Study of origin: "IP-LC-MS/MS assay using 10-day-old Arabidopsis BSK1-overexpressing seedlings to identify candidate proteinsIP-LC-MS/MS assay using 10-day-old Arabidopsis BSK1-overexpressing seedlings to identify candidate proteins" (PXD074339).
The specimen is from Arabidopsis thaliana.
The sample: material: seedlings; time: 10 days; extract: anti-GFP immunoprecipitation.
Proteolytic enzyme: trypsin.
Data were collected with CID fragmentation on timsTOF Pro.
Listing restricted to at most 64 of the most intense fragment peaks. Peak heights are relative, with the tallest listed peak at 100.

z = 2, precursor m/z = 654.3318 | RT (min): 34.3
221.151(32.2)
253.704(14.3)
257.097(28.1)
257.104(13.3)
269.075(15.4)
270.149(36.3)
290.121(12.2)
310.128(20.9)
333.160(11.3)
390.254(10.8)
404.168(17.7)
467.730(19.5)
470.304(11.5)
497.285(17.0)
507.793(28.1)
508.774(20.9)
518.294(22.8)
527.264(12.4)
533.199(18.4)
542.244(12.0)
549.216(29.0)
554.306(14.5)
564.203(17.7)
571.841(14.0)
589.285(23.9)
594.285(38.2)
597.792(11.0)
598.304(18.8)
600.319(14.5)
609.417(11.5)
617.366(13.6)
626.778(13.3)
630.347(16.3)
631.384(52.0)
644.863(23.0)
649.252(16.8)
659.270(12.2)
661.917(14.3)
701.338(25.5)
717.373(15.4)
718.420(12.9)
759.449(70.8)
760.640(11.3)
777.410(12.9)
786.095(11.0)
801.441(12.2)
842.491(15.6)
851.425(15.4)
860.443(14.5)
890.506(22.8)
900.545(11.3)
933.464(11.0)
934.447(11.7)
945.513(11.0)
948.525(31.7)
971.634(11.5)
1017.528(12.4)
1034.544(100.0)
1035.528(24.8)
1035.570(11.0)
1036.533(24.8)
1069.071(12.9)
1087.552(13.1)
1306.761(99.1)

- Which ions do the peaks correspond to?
  - y9, 1034.54
- y6, 759.45
- y5, 631.38
- b5, 549.22
- y10-NH3²⁺, 589.29
- y4, 518.29
- y9-H2O²⁺, 508.77
- y9-NH3, 1017.53
- b6-H2O, 659.27
- a3, 333.16
- y10²⁺, 597.79

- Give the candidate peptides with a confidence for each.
  - IC[Carbamidomethyl]SGMQIETLR (strong)

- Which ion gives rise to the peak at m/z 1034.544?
  m/z 1034.544 corresponds to y9, i.e. the last 9 residues (SGMQIETLR), charge 1+.

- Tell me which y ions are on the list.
  y4, y5, y6, y9 and y10.

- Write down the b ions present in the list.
  b5.

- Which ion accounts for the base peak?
  Peak m/z 1034.544 -> y9: the last 9 residues (SGMQIETLR), charge 1+.